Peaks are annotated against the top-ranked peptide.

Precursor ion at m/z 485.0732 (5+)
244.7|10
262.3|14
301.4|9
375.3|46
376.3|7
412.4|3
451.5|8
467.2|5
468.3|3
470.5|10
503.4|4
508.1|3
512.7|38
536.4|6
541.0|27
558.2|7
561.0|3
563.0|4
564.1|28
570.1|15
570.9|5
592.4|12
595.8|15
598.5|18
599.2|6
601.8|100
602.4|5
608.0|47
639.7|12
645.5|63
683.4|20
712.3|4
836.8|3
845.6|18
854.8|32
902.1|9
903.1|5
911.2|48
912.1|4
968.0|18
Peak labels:
ion	m/z
y2 +SR	262.3
y3 +L	375.3
y4++ +I	244.7
y5 +L	601.8
y5++	301.4
b14++	854.8
b14+++	570.1
b15++ +L	911.2
b15+++	608.0
b16+++ +L	645.5
b17+++ +I	683.4
b14-H2O++	845.6
b15-H2O++	902.1
y3 isotope	376.3
Peptide candidates:
* QWLDLHLHHEIPTSLLILSR	probable, 90%
Calculated mass: 2420.3328 Da; Precursor mass error: -1.3 ppm; Share of listed intensity explained: 63%; Bond coverage: 5 of 19; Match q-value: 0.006; Protein match: Mitochondrial proton/calcium exchanger protein (Letm1, Q9Z2I0); Species: Mus musculus; Order not fixed by the main ion series: Q1-S14, S19-R20

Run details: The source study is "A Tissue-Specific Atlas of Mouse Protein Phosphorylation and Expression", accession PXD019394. Material from Mus musculus was analysed. Sample details: run type: fraction series; material: brain; extract: whole proteome, in-gel tryptic digest; fraction: 6. Proteolysis was carried out with trypsin. These are CID spectra acquired on LTQ Orbitrap. Fragments were measured at unit resolution, so match them within 0.5 m/z.